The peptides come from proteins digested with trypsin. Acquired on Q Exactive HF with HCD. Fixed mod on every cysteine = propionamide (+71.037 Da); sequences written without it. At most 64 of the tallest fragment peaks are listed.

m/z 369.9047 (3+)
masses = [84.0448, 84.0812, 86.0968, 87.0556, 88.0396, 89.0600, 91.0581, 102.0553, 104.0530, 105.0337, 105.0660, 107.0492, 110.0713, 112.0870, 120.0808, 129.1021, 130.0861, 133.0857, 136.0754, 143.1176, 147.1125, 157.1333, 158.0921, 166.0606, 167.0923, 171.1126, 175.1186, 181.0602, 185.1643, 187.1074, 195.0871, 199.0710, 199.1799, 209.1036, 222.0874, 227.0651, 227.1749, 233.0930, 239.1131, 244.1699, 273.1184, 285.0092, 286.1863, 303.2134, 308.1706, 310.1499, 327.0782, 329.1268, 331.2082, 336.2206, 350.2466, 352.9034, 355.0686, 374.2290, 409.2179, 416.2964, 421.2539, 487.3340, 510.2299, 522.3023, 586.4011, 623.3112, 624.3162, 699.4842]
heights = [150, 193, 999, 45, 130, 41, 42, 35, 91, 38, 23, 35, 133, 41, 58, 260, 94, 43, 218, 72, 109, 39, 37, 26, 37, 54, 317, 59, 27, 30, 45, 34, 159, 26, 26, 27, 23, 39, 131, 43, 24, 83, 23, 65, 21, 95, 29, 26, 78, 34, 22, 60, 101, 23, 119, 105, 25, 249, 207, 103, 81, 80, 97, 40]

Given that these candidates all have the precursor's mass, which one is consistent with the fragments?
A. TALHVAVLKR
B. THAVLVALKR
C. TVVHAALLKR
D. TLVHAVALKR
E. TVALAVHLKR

It is B, THAVLVALKR. Tally of matched b and y ions: 5 for A, 12 for B, 3 for C, 7 for D and 3 for E.

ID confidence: high, 99%
Fragment assignments: imm L/I 86.0968 | y1 175.1186 | y4 487.3340 | imm K-NH3 84.0812 | imm H 110.0713 | b2 239.1131 | b4 409.2179 | y3 416.2964 | b5 522.3023 | b3 310.1499 | y5 586.4011 | internal AV-CO 143.1176 | y2 303.2134 | internal AV 171.1126 | y4 2+ 244.1699 | imm R-NH3 112.0870 | y6 699.4842 | y1-NH3 158.0921 | y9 3+ 336.2206 | internal HA 209.1036 | internal HAVL 421.2539 | y2-NH3 286.1863 | y6 2+ 350.2466 | internal HAV 308.1706